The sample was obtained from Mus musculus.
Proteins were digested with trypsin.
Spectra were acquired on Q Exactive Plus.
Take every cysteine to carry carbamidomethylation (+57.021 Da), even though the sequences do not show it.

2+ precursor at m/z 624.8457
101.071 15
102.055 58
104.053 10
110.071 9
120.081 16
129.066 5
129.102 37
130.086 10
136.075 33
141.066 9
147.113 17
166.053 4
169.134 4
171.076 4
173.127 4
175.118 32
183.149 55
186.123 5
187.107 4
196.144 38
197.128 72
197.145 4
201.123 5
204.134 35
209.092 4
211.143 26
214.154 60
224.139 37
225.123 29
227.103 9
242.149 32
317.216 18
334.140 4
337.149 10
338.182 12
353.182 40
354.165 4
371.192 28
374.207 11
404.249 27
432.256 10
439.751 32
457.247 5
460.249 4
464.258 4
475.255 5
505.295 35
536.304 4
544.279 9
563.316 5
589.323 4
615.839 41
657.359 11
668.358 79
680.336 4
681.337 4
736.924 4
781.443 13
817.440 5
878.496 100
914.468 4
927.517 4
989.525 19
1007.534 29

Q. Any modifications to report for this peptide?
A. None.

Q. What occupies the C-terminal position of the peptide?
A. K, lysine.

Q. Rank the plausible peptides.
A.
#1 QLEPIYTSLGK: 0.99

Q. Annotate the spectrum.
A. y1 = 147.113; y2 = 204.134; y3 = 317.216; y4 = 404.249; y5 = 505.295; y6 = 668.358; y7 = 781.443; y8 = 878.496; y8^2 = 439.751; y9 = 1007.534; b2 = 242.149; b3 = 371.192; y1-H2O = 129.102; y1-NH3 = 130.086; y2-H2O = 186.123; y2-NH3 = 187.107; y9-H2O = 989.525; b2-H2O = 224.139; b2-NH3 = 225.123; b3-H2O = 353.182; b3-NH3 = 354.165; b5-H2O = 563.316; b8-H2O = 914.468; a1 = 101.071; a2 = 214.154; precursor-H2O^2 = 615.839; int. SL-CO = 173.127; int. PI-CO = 183.149; int. SL = 201.123; int. EP-H2O = 209.092; int. PI = 211.143; int. EP = 227.103; int. PIY = 374.207; int. PIYT = 475.255; immonium E = 102.055; immonium Y = 136.075

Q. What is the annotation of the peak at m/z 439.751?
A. The peak at m/z 439.751 belongs to y8^2, i.e. the last 8 residues (PIYTSLGK), charge 2+.

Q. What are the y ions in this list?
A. y1, y2, y3, y4, y5, y6, y7, y8 and y9.